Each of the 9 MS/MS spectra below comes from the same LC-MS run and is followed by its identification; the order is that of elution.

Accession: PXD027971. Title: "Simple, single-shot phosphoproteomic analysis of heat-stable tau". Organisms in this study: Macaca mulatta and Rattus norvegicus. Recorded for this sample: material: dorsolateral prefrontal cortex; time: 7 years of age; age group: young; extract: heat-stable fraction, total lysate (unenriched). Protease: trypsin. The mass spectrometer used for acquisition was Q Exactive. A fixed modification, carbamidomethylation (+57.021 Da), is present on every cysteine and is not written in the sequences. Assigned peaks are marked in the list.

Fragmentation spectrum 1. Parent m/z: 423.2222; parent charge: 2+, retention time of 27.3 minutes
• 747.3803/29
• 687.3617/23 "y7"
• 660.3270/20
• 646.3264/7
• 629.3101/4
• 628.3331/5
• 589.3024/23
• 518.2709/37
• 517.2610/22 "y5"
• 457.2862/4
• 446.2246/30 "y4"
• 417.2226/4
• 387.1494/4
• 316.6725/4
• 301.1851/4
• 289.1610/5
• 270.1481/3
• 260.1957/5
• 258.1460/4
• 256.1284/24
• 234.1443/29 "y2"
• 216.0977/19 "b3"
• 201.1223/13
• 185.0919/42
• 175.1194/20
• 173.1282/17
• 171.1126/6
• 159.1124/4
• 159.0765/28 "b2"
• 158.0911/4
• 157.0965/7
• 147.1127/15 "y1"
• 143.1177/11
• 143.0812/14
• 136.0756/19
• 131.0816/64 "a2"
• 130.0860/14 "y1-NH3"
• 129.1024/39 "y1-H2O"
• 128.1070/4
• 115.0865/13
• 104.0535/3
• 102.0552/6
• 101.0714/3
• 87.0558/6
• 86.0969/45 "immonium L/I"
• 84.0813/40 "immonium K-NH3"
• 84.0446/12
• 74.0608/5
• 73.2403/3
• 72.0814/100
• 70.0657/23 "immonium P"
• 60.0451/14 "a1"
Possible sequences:
1) SAGLAPDSK (99%)

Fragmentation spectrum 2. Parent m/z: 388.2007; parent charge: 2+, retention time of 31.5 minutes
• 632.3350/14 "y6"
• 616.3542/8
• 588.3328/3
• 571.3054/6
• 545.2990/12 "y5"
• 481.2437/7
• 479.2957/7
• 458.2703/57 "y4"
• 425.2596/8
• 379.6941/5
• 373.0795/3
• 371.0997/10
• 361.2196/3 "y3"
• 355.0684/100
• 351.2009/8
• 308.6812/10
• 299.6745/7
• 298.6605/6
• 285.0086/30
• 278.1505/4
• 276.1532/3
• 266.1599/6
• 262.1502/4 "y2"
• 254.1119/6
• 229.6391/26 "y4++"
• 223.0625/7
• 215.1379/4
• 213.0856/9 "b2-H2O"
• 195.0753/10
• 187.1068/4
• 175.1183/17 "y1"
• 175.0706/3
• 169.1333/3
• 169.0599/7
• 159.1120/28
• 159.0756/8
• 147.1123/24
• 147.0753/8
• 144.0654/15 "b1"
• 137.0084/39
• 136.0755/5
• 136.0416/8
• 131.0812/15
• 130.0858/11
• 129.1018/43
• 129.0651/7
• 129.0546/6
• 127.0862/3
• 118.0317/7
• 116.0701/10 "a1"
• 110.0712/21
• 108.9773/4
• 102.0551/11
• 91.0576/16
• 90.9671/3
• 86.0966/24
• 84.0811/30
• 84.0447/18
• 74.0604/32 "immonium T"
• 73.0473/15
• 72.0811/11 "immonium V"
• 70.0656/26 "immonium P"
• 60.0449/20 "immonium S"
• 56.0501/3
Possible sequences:
1) (ac)-TSSPVSR (99%)

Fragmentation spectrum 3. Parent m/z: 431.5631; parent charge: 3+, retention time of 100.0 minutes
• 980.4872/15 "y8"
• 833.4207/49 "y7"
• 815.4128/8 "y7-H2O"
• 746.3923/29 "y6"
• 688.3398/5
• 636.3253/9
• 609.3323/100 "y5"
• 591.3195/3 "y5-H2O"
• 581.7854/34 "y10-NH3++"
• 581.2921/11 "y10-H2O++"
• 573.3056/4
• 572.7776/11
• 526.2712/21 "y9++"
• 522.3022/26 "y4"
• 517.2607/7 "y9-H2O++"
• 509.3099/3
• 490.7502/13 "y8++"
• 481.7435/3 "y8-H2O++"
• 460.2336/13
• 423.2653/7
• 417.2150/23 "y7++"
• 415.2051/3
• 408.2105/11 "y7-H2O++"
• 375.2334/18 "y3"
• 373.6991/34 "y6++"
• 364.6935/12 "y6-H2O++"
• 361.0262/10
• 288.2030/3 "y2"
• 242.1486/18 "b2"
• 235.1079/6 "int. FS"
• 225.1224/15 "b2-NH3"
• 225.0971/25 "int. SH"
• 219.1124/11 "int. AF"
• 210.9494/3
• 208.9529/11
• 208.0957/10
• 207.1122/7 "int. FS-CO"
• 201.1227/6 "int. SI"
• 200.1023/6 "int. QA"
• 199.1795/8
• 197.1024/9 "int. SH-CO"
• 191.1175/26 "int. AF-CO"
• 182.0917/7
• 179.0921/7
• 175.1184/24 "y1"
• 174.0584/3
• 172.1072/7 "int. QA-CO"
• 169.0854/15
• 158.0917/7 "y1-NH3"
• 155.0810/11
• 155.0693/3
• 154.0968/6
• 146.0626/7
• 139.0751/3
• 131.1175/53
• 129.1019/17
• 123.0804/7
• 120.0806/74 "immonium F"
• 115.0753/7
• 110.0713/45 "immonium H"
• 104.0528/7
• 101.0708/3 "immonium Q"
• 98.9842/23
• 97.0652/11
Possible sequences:
1) LQAFSHSFSIR (99%)

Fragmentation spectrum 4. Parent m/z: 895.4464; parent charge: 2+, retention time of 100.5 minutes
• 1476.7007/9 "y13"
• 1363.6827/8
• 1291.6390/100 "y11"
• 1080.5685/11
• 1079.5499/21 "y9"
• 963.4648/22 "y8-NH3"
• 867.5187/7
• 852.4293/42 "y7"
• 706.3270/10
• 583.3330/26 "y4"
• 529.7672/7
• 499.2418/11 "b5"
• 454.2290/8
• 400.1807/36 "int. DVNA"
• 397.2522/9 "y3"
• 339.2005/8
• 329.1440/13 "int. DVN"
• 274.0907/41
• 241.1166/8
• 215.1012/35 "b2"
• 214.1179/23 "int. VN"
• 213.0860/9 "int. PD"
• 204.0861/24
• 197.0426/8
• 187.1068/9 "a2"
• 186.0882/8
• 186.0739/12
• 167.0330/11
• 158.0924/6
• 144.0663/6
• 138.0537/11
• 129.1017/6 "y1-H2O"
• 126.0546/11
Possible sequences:
1) VDVNAPDVQGPDWHLK (90%)

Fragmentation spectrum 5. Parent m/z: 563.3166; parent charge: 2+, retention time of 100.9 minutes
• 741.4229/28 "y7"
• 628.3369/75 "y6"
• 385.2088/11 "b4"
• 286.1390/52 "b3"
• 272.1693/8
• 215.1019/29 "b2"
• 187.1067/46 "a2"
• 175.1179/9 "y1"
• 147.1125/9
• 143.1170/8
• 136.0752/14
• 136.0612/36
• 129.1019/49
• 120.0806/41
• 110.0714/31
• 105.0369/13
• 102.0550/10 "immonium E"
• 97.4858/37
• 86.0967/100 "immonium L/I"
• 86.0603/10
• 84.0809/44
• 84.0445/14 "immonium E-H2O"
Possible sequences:
1) DVAVLPGLEGR (99%)

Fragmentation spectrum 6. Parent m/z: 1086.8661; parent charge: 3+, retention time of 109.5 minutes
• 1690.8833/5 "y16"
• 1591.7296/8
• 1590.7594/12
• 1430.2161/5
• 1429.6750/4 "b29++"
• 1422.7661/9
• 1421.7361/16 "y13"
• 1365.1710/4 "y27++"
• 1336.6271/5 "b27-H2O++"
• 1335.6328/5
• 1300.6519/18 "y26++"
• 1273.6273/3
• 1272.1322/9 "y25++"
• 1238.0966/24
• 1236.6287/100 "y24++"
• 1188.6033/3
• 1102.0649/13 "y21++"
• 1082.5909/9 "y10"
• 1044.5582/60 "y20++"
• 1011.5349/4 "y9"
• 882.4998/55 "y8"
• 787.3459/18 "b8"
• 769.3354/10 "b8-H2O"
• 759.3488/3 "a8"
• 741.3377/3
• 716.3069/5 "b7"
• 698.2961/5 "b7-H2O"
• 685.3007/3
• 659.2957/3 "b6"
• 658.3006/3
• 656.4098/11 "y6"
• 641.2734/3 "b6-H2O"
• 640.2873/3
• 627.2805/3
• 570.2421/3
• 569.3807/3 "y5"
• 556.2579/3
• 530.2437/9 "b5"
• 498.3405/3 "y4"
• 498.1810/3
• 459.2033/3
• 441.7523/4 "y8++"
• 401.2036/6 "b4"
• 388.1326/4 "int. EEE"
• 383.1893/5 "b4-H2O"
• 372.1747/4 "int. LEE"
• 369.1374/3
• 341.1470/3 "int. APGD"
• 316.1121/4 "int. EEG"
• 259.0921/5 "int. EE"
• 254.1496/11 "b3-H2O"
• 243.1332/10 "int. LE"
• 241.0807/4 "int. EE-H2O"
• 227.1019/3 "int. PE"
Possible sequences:
1) ASLEEEGAPGDDPSGRPATPELAEPESAPILR (99%)

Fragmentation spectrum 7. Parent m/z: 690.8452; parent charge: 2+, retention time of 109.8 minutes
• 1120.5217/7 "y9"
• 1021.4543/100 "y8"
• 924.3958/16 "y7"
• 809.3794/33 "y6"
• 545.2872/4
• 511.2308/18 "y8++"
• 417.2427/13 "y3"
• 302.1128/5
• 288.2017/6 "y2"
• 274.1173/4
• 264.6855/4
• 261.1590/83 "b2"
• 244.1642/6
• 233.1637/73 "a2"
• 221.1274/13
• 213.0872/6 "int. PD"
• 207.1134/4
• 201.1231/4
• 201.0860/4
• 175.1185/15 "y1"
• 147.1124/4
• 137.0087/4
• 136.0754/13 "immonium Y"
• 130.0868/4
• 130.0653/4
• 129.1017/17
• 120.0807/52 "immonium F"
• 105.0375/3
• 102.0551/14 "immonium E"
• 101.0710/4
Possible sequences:
1) FLVPDYNDEIR (99%)

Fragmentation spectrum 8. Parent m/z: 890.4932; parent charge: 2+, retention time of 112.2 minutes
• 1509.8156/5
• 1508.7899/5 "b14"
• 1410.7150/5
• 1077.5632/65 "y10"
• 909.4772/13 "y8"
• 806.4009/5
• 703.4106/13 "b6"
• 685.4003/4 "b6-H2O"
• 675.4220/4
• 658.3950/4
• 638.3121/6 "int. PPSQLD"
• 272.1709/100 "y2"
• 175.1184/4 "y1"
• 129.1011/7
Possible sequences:
1) KIQFSVPAPPSQLDPR (90%)

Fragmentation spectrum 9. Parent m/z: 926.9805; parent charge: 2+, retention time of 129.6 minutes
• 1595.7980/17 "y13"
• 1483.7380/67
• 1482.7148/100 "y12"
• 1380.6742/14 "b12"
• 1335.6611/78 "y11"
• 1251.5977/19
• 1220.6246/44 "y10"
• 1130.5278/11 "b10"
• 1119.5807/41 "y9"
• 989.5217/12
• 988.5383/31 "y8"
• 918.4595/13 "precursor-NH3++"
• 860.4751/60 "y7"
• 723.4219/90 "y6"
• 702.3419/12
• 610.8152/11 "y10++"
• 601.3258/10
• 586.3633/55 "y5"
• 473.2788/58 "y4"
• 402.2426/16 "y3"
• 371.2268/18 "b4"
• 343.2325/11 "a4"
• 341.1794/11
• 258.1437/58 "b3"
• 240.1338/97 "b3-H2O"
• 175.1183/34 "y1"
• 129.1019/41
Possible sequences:
1) ASVLFDTMQHHLALNR (99%)